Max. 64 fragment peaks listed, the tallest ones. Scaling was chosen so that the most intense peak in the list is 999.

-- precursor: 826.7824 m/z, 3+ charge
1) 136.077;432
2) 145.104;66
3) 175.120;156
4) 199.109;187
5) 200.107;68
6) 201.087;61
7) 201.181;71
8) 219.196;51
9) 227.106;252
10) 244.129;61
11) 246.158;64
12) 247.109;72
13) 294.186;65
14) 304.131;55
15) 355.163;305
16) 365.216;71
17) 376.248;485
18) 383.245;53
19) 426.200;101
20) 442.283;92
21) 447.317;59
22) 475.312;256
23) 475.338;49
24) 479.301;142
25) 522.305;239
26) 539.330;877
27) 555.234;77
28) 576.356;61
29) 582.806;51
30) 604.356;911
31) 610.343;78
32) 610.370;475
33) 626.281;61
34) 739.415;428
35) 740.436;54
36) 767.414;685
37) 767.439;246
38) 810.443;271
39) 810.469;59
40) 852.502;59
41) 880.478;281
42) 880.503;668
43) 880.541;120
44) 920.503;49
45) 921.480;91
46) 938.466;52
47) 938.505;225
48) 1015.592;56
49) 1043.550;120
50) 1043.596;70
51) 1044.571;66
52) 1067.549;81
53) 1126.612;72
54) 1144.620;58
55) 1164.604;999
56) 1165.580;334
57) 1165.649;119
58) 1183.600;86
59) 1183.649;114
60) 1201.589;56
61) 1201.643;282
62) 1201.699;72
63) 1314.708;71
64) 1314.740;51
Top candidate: [+304.2054]-AVEYLYTGIPEQAEAPPVAR - 0.99
Molecular formula: C106[13C]7H176N27[15N]O34
Error: +5.8 ppm
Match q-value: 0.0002
Measured neutral mass: 2477.325 Da
Order taken from the database: Y6-T7, P17-V18
Assignments:
136.077 imm(Y)
175.120 y1
201.087 internal AE
246.158 y2
355.163 internal PEQ
365.216 internal APPV
376.248 b1
426.200 internal PEQA
442.283 y4
447.317 a2
475.312 b2
522.305 y5-NH3
539.330 y5
576.356 a3
582.806 y11++
604.356 b3
610.370 y6
626.281 internal PEQAEA
739.415 y7
767.414 b4
810.443 y8
880.503 b5
920.503 y9-H2O
921.480 y9-NH3
938.505 y9
1067.549 y10
1126.612 b7-H2O
1144.620 b7
1164.604 y11
1183.649 b8-H2O
1201.643 b8
1314.740 b9

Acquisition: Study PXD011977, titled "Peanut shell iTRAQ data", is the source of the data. This one is from Arachis hypogaea. Recorded for this sample: run type: fraction series; material: shell; extract: high-pH reversed-phase peptide fraction; itraq channels: mixed treatment conditions. Enzymatic digestion was performed using trypsin. For these measurements the instrument was TripleTOF 5600.